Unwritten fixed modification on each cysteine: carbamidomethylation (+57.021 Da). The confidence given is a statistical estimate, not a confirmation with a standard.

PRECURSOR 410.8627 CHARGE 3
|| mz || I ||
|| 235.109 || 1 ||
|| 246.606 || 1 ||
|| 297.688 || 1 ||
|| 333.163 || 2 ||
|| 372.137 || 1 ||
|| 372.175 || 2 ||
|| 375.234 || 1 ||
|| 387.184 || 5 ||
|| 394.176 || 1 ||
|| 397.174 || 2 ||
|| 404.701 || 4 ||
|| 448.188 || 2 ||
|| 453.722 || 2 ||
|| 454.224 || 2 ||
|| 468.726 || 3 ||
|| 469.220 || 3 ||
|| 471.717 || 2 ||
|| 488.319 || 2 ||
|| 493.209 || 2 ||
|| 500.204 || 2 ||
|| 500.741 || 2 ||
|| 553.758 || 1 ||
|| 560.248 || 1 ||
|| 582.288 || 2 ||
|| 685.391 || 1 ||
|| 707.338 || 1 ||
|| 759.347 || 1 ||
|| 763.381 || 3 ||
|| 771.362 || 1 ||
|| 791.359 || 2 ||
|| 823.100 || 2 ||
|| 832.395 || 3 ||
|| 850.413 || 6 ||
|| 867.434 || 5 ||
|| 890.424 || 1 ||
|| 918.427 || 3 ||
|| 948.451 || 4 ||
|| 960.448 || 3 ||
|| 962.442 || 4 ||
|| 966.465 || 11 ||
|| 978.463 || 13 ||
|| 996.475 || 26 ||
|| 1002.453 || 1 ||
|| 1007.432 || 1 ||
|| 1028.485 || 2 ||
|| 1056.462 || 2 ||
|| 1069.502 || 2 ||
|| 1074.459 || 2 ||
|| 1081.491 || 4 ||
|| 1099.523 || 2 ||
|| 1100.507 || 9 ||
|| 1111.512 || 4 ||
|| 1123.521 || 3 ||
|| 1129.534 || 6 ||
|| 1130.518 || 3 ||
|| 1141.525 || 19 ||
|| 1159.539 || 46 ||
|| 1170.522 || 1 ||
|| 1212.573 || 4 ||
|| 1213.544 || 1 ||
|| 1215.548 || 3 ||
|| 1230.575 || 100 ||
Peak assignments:
- b2, 235.11
- y3, 375.23
- y10+++, 387.18
- y4, 488.32
- y9-H2O, 978.46
- y9, 996.48
- b10, 1056.46
- y10-H2O, 1141.53
- y10, 1159.54
- prec, 1230.58
Best match: AYENAVGILSR and a calcium ion in place of two protons (+37.947 Da), position not fixed by the fragments [likely, 80%]
Measured neutral mass: 1229.566 Da

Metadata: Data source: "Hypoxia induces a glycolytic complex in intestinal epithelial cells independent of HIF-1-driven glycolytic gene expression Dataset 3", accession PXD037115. Sample source (organism): Homo sapiens. The study asks how hypoxia promotes glycolysis beyond HIF-1-driven transcription of glycolytic enzymes. Rate-limiting glycolytic enzymes were immunoprecipitated from Caco-2 intestinal epithelial cells kept in normoxia or hypoxia (1% O2), and their interactomes were analysed by mass spectrometry. Conditions of this sample: strain: Caco-2; material: cells. Proteins were digested with trypsin. The experiment used Q Exactive as its mass spectrometer. Charge deconvolution was applied to those fragments whose charge was readable.